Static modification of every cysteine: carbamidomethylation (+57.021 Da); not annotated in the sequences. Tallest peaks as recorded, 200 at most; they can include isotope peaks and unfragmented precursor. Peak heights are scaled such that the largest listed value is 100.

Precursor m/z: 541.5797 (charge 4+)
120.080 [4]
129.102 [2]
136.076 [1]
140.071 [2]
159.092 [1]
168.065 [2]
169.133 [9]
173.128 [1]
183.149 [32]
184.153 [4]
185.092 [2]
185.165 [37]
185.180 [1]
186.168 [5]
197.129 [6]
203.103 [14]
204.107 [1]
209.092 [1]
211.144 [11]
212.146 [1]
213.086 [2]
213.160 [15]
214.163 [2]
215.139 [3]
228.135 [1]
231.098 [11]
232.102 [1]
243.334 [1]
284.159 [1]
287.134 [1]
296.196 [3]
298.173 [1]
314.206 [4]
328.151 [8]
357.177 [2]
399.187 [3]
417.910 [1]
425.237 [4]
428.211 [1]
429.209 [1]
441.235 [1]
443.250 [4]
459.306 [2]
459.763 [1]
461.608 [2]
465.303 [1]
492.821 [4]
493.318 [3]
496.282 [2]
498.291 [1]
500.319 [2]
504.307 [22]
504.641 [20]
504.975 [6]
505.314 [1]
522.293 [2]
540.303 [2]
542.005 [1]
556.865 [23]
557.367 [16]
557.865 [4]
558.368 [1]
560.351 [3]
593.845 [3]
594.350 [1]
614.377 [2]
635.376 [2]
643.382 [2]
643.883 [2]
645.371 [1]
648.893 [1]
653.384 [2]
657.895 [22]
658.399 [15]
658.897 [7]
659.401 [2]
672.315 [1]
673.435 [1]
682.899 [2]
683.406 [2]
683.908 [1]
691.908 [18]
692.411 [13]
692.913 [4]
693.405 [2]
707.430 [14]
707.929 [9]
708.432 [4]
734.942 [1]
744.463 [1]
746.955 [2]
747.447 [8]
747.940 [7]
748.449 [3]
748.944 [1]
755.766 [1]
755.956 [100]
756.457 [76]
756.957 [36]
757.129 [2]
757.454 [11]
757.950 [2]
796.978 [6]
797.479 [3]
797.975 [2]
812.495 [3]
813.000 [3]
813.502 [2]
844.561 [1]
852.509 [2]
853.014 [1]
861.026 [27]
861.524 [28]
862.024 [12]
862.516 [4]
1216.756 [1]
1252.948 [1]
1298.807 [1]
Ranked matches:
1. VITEPIPVSDLRVALTGVRK (0.99)
Elemental formula: C97H171N27O28 | Theoretical neutral mass: 2162.2787 Da | Matched intensity: 84% | Cleavages seen: 14 of 19 | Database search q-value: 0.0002 | Observed mass: 2162.290 Da | Order not shown by the fragments: V1-I2, R12-V13, G17-K20
Assigned peaks: 755.96 y14²⁺; 756.46 y14²⁺ M+1; 185.17 a2; 756.96 y14²⁺ M+2; 183.15 internal PI-CO; 861.52 y16²⁺ M+1; 861.03 y16²⁺; 556.87 y10²⁺; 504.31 y14³⁺; 657.90 y12²⁺; 504.64 y14³⁺ M+1; 557.37 y10²⁺ M+1; 213.16 b2; 658.40 y12²⁺ M+1; 707.43 y13²⁺; 203.10 internal TE-CO; 862.02 y16²⁺ M+2; 231.10 internal TE; 211.14 internal PI; 757.45 y14²⁺ M+3; 169.13 internal PV-CO; 707.93 y13²⁺ M+1; 747.45 y14-NH3²⁺; 328.15 internal TEP; 658.90 y12²⁺ M+2; 197.13 internal PV; 504.98 y14³⁺ M+2; 186.17 a2 M+1; 557.87 y10²⁺ M+2; 314.21 b3; 708.43 y13²⁺ M+2; 425.24 b4-H2O; 443.25 b4; 184.15 internal PI-CO M+1; 296.20 b3-H2O; 812.50 y15²⁺; 399.19 internal PVSD; 215.14 internal IT; 813.00 y15²⁺ M+1; 560.35 y5; 614.38 y11²⁺; 813.50 y15²⁺ M+2; 746.96 y14-H2O²⁺; 129.10 y1-H2O; 852.51 y16-NH3²⁺; 659.40 y12²⁺ M+3; 522.29 b5-H2O; 653.38 b6; 213.09 internal TE-H2O; 214.16 b2 M+1; 635.38 b6-H2O; 500.32 y9²⁺; 459.31 y4; 853.01 y16-NH3²⁺ M+1; 232.10 internal TE M+1; 204.11 internal TE-CO M+1; 673.44 y6; 441.24 internal ITEP; 648.89 y12-H2O²⁺; 558.37 y10²⁺ M+3; 505.31 y14³⁺ M+3; 744.46 y7; 284.16 internal PVS; 212.15 internal PI M+1

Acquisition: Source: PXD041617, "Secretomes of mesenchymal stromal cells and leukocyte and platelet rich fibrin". The origin of the sample is Homo sapiens. Conditions of this sample: material: L-PRF conditioned medium; extract: conditioned medium, 3 kDa ultrafiltration. The proteins underwent trypsin digestion. Instrument: LTQ Orbitrap Elite, HCD.